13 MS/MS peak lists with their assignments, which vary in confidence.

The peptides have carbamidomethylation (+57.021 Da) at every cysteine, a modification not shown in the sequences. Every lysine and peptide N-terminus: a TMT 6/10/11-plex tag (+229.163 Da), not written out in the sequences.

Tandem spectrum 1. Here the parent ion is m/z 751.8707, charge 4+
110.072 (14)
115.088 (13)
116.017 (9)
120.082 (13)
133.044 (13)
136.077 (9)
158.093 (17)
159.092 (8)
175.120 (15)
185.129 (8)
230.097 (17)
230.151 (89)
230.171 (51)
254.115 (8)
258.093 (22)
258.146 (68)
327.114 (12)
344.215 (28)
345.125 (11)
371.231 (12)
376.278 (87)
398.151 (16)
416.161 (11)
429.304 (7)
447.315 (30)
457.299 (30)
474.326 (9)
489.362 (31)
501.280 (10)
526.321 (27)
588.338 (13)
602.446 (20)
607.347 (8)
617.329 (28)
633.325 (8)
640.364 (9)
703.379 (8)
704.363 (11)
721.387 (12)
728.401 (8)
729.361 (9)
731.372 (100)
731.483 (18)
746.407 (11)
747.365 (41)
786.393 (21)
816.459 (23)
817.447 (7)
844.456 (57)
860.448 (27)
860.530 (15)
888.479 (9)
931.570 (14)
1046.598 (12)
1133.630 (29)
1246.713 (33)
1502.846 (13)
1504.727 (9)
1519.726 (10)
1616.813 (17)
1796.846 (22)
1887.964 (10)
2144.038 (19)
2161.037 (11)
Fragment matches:
| m/z | ion |
|---|---|
| 376.278 | y1 +K |
| 447.315 | y2 +A |
| 607.347 | y3 +C |
| 721.387 | y4 +N |
| 2161.037 | y18 |
| 344.215 | b1 +N |
| 457.299 | b2 +L |
| 617.329 | b3 +C |
| 731.372 | b4 +N |
| 844.456 | b5 +I |
| 703.379 | y4-H2O |
| 704.363 | y4-NH3 |
| 429.304 | a2 |
| 816.459 | a5 |
| 747.365 | parent-H2O 4+ |
| 258.146 | int. ASV |
| 327.114 | int. PCS-H2O |
| 345.125 | int. PCS |
| 416.161 | int. PCSA |
| 133.044 | immonium C(cam) |
| 230.171 | whole tag |
Suggested sequence: NLCNIPCSALLSSDITASVNCAK with a calcium ion in place of two protons (+37.947 Da); the site is not settled (prob. 40%)

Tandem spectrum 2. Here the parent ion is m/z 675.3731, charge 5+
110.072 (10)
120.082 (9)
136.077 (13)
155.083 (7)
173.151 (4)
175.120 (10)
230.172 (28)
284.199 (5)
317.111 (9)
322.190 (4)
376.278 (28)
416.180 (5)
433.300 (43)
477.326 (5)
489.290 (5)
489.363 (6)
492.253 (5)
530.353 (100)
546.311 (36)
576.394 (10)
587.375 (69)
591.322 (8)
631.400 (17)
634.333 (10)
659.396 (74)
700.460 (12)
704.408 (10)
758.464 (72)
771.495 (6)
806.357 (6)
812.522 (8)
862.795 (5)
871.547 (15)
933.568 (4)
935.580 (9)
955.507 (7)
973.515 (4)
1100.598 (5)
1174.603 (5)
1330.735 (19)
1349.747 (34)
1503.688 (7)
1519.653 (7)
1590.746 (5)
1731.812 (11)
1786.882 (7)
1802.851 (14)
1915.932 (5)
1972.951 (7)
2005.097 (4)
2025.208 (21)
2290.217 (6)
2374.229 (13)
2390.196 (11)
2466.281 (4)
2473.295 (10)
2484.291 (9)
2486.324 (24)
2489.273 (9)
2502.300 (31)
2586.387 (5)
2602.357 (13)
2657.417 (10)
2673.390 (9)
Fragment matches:
| m/z | ion |
|---|---|
| 376.278 | y1 +K |
| 433.300 | y2 +G |
| 530.353 | y3 +P |
| 587.375 | y4 +G |
| 700.460 | y5 +I |
| 771.495 | y6 +A |
| 2290.217 | y18 |
| 2502.300 | y20 +PD |
| 489.290 | b3 +TAS |
| 546.311 | b4 +G |
| 659.396 | b5 +I |
| 758.464 | b6 +V |
| 871.547 | b7 +I |
| 2390.196 | b19 |
| 2489.273 | b20 +V |
| 2602.357 | b21 +L |
| 2673.390 | b22 +A |
| 2484.291 | y20-H2O |
| 631.400 | a5 |
| 155.083 | int. GP |
| 284.199 | int. VLA |
| 230.172 | whole tag |
Suggested sequence: TASGIVIPDNAAEKPDQGEVLAIGPGK and a potassium ion in place of a proton (+37.956 Da), position not fixed by the fragments (prob. 90%)

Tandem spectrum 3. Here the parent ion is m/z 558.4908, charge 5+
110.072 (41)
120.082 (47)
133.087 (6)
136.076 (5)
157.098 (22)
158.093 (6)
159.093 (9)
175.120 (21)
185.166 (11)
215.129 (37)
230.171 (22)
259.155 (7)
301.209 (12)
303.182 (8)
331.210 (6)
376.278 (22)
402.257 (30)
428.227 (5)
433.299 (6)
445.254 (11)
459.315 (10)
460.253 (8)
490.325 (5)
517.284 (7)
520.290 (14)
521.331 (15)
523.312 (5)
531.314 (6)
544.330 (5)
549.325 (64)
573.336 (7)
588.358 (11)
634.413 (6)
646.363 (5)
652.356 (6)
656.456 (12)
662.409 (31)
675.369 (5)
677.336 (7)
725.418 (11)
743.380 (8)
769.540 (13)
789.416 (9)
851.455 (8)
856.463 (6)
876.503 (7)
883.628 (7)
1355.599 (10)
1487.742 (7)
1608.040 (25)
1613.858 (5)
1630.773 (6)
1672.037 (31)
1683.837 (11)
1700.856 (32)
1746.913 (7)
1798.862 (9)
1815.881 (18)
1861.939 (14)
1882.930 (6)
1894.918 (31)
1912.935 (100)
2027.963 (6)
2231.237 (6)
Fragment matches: none made
Suggested sequence: no confident match

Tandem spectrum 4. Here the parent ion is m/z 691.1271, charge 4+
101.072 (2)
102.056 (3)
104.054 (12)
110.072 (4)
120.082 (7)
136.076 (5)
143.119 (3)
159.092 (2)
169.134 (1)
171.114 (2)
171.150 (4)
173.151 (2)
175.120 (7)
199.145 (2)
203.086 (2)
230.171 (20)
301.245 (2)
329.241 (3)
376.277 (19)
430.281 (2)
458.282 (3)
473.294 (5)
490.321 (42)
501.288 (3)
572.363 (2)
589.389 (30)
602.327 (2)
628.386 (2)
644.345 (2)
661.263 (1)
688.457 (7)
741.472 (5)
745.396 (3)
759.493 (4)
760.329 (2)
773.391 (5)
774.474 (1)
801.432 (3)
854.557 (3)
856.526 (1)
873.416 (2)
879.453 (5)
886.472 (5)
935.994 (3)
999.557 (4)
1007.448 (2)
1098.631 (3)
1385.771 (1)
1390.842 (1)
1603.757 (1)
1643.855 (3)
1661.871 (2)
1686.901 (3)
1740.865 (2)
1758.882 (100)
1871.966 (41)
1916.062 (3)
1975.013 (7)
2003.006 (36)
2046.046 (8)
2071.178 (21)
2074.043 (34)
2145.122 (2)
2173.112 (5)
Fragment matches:
| m/z | ion |
|---|---|
| 376.277 | y1 +K |
| 490.321 | y2 +N |
| 589.389 | y3 +V |
| 688.457 | y4 +V |
| 759.493 | y5 +A |
| 329.241 | b1 +V |
| 458.282 | b2 +E |
| 644.345 | b4 +GQ[+0.9840] |
| 773.391 | b5 +E |
| 886.472 | b6 +L |
| 999.557 | b7 +L |
| 1098.631 | b8 +V |
| 1385.771 | b10 +MR |
| 1643.855 | b12 +EE |
| 1758.882 | b13 +D |
| 1871.966 | b14 +I |
| 2003.006 | b15 +M |
| 2074.043 | b16 +A |
| 2173.112 | b17 +V |
| 473.294 | y2-NH3 |
| 572.363 | y3-NH3 |
| 1740.865 | b13-H2O |
| 301.245 | a1 |
| 745.396 | a5 |
| 1975.013 | a15 |
| 2046.046 | a16 |
| 2145.122 | a17 |
| 143.119 | int. AV-CO |
| 171.114 | int. AV |
| 171.150 | int. VV-CO |
| 199.145 | int. VV |
| 203.086 | int. MA |
| 102.056 | immonium E |
| 104.054 | immonium M |
| 230.171 | whole tag |
Suggested sequence: VEGQ[+0.9840]ELLVMREEDIMAVVNK (prob. 98%)

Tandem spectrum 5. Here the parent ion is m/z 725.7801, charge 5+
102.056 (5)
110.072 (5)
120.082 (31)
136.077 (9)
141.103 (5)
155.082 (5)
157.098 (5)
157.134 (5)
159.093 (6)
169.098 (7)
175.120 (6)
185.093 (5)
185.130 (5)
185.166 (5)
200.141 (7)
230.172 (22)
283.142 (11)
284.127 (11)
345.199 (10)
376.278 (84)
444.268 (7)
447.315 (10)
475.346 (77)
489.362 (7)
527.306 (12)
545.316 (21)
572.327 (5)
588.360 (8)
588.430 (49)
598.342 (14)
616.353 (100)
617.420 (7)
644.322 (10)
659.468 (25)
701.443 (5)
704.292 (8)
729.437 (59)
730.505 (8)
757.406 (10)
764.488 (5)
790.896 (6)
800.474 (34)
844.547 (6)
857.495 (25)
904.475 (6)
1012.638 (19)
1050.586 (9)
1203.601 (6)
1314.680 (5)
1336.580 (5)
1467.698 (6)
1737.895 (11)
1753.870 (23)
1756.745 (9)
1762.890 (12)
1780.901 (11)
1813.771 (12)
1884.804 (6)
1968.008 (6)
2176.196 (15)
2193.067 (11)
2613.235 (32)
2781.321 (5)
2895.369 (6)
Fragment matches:
| m/z | ion |
|---|---|
| 376.278 | y1 +K |
| 475.346 | y2 +V |
| 588.430 | y3 +L |
| 659.468 | y4 +A |
| 730.505 | y5 +A |
| 844.547 | y6 +N |
| 1012.638 | y8 +PA |
| 1753.870 | y15 |
| 1968.008 | y17 +TL |
| 345.199 | b1 +D |
| 444.268 | b2 +V |
| 545.316 | b3 +T |
| 616.353 | b4 +A |
| 729.437 | b5 +I |
| 800.474 | b6 +A |
| 857.495 | b7 +G |
| 1314.680 | b12 |
| 2193.067 | b20 |
| 2613.235 | b24 |
| 2781.321 | b26 +PA |
| 2895.369 | b27 +N |
| 527.306 | b3-H2O |
| 598.342 | b4-H2O |
| 588.360 | a4 |
| 701.443 | a5 |
| 141.103 | int. PA-CO |
| 155.082 | int. GP |
| 157.098 | int. PS-CO |
| 157.134 | int. AI-CO |
| 169.098 | int. PA |
| 185.093 | int. PS |
| 185.130 | int. AI |
| 283.142 | int. PAN |
| 284.127 | int. ADP |
| 102.056 | immonium E |
| 120.082 | immonium F |
| 230.172 | whole tag |
Suggested sequence: DVTAIAGPSSEGMLVTLPADFSADPANAALVK with a potassium ion in place of a proton (+37.956 Da) (unlocalised) (prob. 90%)

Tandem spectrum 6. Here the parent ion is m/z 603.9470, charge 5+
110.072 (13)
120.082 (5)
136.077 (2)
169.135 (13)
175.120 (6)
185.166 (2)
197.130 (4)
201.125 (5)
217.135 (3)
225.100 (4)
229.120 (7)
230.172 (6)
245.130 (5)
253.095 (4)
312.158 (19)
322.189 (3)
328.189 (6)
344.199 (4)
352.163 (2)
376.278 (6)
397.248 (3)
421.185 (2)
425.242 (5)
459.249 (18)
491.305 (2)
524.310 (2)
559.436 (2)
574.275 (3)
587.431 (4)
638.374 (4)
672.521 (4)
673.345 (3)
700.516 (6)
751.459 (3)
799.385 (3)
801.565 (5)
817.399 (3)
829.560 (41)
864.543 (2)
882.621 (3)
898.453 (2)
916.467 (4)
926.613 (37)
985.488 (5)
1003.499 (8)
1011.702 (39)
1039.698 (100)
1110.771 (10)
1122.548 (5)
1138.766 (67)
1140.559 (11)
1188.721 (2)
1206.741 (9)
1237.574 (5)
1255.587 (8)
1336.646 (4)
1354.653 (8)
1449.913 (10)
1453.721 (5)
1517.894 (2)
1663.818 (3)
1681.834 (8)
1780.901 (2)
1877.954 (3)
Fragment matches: none made
Suggested sequence: no peptide assigned

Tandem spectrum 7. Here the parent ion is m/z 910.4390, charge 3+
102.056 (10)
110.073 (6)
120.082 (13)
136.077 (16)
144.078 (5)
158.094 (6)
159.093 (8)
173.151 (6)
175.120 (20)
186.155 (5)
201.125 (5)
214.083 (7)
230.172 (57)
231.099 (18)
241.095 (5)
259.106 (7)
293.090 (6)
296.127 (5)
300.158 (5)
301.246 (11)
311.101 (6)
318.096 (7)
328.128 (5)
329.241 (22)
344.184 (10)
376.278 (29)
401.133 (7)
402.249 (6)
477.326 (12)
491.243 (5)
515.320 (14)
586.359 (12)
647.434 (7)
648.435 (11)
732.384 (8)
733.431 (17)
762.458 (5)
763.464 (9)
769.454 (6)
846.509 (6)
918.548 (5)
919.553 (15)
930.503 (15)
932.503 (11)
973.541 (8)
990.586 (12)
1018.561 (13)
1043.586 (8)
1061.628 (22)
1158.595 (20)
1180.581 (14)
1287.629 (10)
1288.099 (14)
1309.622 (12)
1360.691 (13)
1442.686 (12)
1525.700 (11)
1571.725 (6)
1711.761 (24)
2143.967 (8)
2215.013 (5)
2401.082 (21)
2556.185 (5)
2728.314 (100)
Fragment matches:
| m/z | ion |
|---|---|
| 175.120 | y1 +R |
| 491.243 | y5 |
| 732.384 | y8 +GAI |
| 932.503 | y10 +SL |
| 1158.595 | y12 +PE |
| 1287.629 | y13 +E |
| 1525.700 | y15 +TD[+21.9819] |
| 1711.761 | y17 +GE |
| 2143.967 | y21 |
| 2215.013 | y22 +A |
| 2401.082 | y23 +W |
| 329.241 | b1 +V |
| 515.320 | b2 +W |
| 586.359 | b3 +A |
| 733.431 | b4 +F |
| 846.509 | b5 +L |
| 1018.561 | b7 +GD |
| 1442.686 | b11 |
| 1571.725 | b12 +E |
| 158.094 | y1-NH3 |
| 301.246 | a1 |
| 102.056 | immonium E |
| 120.082 | immonium F |
| 159.093 | immonium W |
| 230.172 | whole tag |
Suggested sequence: VWAFLGDGETDEPESLGAIGMAGR with a sodium ion in place of a proton (+21.982 Da); the site is not settled (prob. 90%)

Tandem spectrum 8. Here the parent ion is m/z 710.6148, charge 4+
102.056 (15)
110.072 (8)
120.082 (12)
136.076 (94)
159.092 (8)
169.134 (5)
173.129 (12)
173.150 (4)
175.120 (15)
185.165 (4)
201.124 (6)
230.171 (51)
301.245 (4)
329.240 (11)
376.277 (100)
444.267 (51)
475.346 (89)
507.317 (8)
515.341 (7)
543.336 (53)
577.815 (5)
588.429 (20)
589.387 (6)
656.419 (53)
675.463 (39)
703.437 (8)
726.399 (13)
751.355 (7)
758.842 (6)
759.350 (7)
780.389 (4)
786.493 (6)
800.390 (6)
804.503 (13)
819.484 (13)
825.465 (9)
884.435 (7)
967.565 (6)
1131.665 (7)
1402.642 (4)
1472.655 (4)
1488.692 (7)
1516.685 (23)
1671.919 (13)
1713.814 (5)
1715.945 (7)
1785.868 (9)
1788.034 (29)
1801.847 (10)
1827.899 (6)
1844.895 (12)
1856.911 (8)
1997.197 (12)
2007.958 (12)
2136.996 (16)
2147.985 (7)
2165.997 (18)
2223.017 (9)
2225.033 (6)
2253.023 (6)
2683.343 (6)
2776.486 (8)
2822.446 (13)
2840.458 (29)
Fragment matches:
| m/z | ion |
|---|---|
| 376.277 | y1 +K |
| 475.346 | y2 +V |
| 588.429 | y3 +L |
| 675.463 | y4 +S |
| 804.503 | y5 +E |
| 967.565 | y6 +Y |
| 329.240 | b1 +V |
| 444.267 | b2 +D |
| 543.336 | b3 +V |
| 656.419 | b4 +I |
| 819.484 | b5 +Y |
| 1402.642 | b10 |
| 1516.685 | b11 +N |
| 1801.847 | b14 +VVS |
| 786.493 | y5-H2O |
| 2147.985 | b17-NH3 |
| 301.245 | a1 |
| 515.341 | a3 |
| 1488.692 | a11 |
| 173.129 | int. SL-CO |
| 201.124 | int. SL |
| 102.056 | immonium E |
| 136.076 | immonium Y |
| 230.171 | whole tag |
Suggested sequence: VDVIYTNTDNNVVSAYESLVK and a calcium ion in place of two protons (+37.947 Da), position not fixed by the fragments (prob. 90%)

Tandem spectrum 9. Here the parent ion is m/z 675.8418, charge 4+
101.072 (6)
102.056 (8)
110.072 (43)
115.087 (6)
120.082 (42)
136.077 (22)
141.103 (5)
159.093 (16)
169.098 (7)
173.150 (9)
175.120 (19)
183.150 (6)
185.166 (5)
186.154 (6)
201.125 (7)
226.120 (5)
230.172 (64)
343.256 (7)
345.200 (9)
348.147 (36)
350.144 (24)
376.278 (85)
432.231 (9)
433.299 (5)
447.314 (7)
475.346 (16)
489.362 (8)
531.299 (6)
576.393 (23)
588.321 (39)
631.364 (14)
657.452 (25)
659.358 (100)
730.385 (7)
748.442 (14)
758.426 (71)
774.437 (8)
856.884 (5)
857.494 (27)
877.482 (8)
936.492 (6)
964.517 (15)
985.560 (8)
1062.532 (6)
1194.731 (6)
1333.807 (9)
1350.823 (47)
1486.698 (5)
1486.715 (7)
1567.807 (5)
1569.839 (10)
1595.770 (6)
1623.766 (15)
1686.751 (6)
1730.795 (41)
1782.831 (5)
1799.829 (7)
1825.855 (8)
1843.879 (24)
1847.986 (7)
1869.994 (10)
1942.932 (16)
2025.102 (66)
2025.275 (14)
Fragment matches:
| m/z | ion |
|---|---|
| 376.278 | y1 +K |
| 475.346 | y2 +V |
| 576.393 | y3 +T |
| 748.442 | y5 +GD |
| 877.482 | y6 +E |
| 964.517 | y7 +S |
| 1730.795 | y13 |
| 1843.879 | y14 +L |
| 1942.932 | y15 +V |
| 345.200 | b1 +D |
| 432.231 | b2 +S |
| 531.299 | b3 +V |
| 588.321 | b4 +G |
| 659.358 | b5 +A |
| 758.426 | b6 +V |
| 857.494 | b7 +V |
| 1486.698 | b12 |
| 1623.766 | b13 +H |
| 856.884 | y13-H2O 2+ |
| 1825.855 | y14-H2O |
| 631.364 | a5 |
| 1595.770 | a13 |
| 201.125 | int. IS |
| 102.056 | immonium E |
| 110.072 | immonium H |
| 136.077 | immonium Y |
| 230.172 | whole tag |
Suggested sequence: DSVGAVVLGEYEHISEGDTVK plus a calcium ion in place of two protons (+37.947 Da), site not determined (prob. 90%)

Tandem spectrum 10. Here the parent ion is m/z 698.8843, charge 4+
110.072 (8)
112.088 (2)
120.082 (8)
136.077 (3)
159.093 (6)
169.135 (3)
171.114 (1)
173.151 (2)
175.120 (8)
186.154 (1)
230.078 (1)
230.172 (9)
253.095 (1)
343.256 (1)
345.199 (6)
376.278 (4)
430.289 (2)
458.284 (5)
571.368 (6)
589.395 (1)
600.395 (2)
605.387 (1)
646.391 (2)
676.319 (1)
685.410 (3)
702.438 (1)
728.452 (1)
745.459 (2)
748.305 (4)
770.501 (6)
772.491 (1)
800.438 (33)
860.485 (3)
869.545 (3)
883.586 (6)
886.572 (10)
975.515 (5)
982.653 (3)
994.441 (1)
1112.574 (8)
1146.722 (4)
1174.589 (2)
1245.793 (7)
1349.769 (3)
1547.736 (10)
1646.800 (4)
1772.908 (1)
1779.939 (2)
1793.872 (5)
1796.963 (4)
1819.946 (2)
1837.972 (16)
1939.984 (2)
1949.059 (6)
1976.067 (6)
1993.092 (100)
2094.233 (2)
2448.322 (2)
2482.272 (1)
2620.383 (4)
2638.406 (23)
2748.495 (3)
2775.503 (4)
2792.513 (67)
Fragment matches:
| m/z | ion |
|---|---|
| 175.120 | y1 +R |
| 589.395 | y3 +GK |
| 886.572 | y6 +PTV |
| 1146.722 | y8 +FL |
| 1245.793 | y9 +V |
| 1796.963 | y13 |
| 1993.092 | y15 +PV |
| 2448.322 | y19 |
| 345.199 | b1 +D |
| 458.284 | b2 +L |
| 571.368 | b3 +I |
| 685.410 | b4 +N |
| 800.438 | b5 +D |
| 1547.736 | b11 |
| 1646.800 | b12 +V |
| 1793.872 | b13 +F |
| 772.491 | y5-NH3 |
| 869.545 | y6-NH3 |
| 1779.939 | y13-NH3 |
| 1976.067 | y15-NH3 |
| 430.289 | a2 |
| 2792.513 | parent |
| 230.078 | int. ND |
| 748.305 | int. PVWNND[+21.9819] |
| 112.088 | immonium R-NH3 |
| 120.082 | immonium F |
| 159.093 | immonium W |
| 230.172 | whole tag |
Suggested sequence: DLINDPVWNNDVFLPTVGKR plus a sodium ion in place of a proton (+21.982 Da), site not determined (prob. 90%)

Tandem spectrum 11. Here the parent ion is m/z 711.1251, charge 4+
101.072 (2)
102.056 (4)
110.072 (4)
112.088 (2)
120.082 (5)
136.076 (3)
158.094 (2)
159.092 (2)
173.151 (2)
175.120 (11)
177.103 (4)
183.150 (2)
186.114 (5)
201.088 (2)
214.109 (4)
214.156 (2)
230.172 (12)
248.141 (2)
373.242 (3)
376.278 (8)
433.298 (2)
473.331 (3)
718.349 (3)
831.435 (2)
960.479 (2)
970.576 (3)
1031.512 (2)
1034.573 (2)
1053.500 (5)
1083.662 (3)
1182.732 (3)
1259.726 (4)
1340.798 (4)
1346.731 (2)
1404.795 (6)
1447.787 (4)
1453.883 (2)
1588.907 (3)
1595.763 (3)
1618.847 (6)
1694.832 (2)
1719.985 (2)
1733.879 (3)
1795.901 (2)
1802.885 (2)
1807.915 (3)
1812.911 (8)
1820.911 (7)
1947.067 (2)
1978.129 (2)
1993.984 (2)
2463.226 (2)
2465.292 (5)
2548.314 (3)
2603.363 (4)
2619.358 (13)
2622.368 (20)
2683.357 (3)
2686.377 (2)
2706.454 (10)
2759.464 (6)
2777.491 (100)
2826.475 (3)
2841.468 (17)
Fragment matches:
| m/z | ion |
|---|---|
| 175.120 | y1 +R |
| 718.349 | y7 |
| 831.435 | y8 +L |
| 960.479 | y9 +E |
| 1031.512 | y10 +A |
| 1595.763 | y16 |
| 1694.832 | y17 +V |
| 1807.915 | y18 +L |
| 1993.984 | y20 +GE |
| 2465.292 | y22 +NK |
| 1034.573 | b5 |
| 1404.795 | b9 |
| 1588.907 | b11 +IA |
| 158.094 | y1-NH3 |
| 970.576 | b5-CH4SO |
| 1083.662 | b6-CH4SO |
| 1182.732 | b7-CH4SO |
| 1340.798 | b9-CH4SO |
| 1453.883 | b10-CH4SO |
| 1947.067 | b15-CH4SO |
| 2603.363 | b22-CH4SO |
| 2841.468 | parent |
| 102.056 | immonium E |
| 112.088 | immonium R-NH3 |
| 230.172 | whole tag |
Suggested sequence: M[+15.9949]NKGELVSAIAAEAELSNAAAER plus a sodium ion in place of a proton (+21.982 Da), site not determined (prob. 40%)

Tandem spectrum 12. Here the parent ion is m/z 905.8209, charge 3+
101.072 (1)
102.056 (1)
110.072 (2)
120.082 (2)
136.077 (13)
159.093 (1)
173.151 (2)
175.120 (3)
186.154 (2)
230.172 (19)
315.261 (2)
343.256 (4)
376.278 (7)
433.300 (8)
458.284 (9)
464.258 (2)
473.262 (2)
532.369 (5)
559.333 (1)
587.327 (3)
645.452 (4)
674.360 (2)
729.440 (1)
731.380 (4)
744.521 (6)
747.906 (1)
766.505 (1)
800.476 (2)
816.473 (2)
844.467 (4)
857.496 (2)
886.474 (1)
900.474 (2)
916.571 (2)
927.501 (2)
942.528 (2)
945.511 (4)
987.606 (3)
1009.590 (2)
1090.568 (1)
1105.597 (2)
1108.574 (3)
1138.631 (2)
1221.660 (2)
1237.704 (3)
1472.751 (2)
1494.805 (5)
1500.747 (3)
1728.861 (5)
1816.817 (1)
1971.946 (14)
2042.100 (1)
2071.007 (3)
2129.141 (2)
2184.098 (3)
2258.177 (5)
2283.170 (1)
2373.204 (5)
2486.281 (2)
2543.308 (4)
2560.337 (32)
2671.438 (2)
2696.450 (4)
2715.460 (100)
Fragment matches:
| m/z | ion |
|---|---|
| 376.278 | y1 +K |
| 433.300 | y2 +G |
| 532.369 | y3 +V |
| 645.452 | y4 +L |
| 744.521 | y5 +V |
| 916.571 | y7 +GD |
| 987.606 | y8 +A |
| 1138.631 | y9 +E[+21.9819] |
| 1237.704 | y10 +V |
| 1494.805 | y13 +GAE |
| 747.906 | y13 2+ |
| 2042.100 | y18 |
| 2129.141 | y19 +S |
| 2258.177 | y20 +E |
| 2373.204 | y21 +D |
| 343.256 | b1 +L |
| 458.284 | b2 +D |
| 587.327 | b3 +E |
| 674.360 | b4 +S |
| 731.380 | b5 +G |
| 844.467 | b6 +I |
| 945.511 | b7 +T |
| 1108.574 | b8 +Y |
| 1221.660 | b9 +I |
| 1728.861 | b14 |
| 1971.946 | b17 +AGD |
| 2071.007 | b18 +V |
| 2184.098 | b19 +L |
| 2283.170 | b20 +V |
| 927.501 | b7-H2O |
| 1090.568 | b8-H2O |
| 315.261 | a1 |
| 559.333 | a3 |
| 816.473 | a6 |
| 2715.460 | parent |
| 102.056 | immonium E |
| 136.077 | immonium Y |
| 230.172 | whole tag |
Suggested sequence: LDESGITYIGAEVEAGDVLVGK + a sodium ion in place of a proton (+21.982 Da) (site open) (prob. 90%)

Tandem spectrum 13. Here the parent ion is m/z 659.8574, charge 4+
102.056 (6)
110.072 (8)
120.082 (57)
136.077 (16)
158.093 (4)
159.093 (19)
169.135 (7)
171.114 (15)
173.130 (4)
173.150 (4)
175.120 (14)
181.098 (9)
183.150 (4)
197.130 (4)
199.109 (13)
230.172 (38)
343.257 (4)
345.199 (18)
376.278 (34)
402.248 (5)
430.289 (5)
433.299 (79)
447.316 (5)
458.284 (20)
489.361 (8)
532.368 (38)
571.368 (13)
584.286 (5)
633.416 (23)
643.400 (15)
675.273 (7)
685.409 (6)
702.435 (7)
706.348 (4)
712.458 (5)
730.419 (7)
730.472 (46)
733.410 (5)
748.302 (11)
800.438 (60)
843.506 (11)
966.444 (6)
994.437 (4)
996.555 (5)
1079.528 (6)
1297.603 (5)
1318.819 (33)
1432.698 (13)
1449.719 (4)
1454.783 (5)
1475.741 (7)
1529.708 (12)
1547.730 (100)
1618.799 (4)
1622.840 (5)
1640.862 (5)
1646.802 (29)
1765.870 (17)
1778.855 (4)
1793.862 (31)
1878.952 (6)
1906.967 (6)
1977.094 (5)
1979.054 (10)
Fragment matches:
| m/z | ion |
|---|---|
| 376.278 | y1 +K |
| 433.299 | y2 +G |
| 532.368 | y3 +V |
| 633.416 | y4 +T |
| 730.472 | y5 +P |
| 1454.783 | y11 |
| 1640.862 | y12 +W |
| 345.199 | b1 +D |
| 458.284 | b2 +L |
| 571.368 | b3 +I |
| 685.409 | b4 +N |
| 800.438 | b5 +D |
| 996.555 | b7 +PV |
| 1547.730 | b11 |
| 1646.802 | b12 +V |
| 1793.862 | b13 +F |
| 1906.967 | b14 +L |
| 712.458 | y5-H2O |
| 1622.840 | y12-H2O |
| 1529.708 | b11-H2O |
| 430.289 | a2 |
| 1618.799 | a12 |
| 1765.870 | a13 |
| 1878.952 | a14 |
| 169.135 | int. PV-CO |
| 171.114 | int. PT-CO |
| 181.098 | int. PT-H2O |
| 197.130 | int. PV |
| 199.109 | int. PT |
| 748.302 | int. PVWNND[+21.9819] |
| 120.082 | immonium F |
| 159.093 | immonium W |
| 230.172 | whole tag |
Suggested sequence: DLINDPVWNNDVFLPTVGK with a sodium ion in place of a proton (+21.982 Da); the site is not settled (prob. 90%)

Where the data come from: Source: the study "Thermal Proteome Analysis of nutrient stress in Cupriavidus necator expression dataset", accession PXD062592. Organism of origin: Cupriavidus necator H16. Peptides were generated by digestion with trypsin. Measurements were performed with Q Exactive as the instrument. The software merged each recognised isotope cluster into one peak at charge 1.